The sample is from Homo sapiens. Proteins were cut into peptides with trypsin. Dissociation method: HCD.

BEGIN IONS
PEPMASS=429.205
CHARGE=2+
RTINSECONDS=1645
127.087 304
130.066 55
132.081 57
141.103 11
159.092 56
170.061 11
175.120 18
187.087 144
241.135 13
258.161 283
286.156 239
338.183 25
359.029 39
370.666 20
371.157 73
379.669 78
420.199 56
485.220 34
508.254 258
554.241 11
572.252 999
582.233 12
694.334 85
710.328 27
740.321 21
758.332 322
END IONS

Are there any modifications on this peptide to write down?
Yes, it is modified: oxidation on M4.

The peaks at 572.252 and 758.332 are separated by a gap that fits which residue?
Between the peaks lies a gap of 186.080, matching tryptophan (W), for which the residue mass is 186.079.

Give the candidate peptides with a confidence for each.
VWSM(ox)YR
Estimated confidence: almost certain

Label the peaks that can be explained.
{"159.092": "W immonium", "175.120": "y1", "258.161": "a2", "286.156": "b2", "338.183": "y2", "370.666": "y5-H2O^2", "371.157": "y5-NH3^2", "379.669": "y5^2", "420.199": "parent-H2O^2", "485.220": "y3", "508.254": "y4-CH4SO", "554.241": "y4-H2O", "572.252": "y4", "694.334": "y5-CH4SO", "740.321": "y5-H2O", "758.332": "y5"}

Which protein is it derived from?
POC1 centriolar protein homolog B (POC1B, Q8TC44), residues 128 to 133.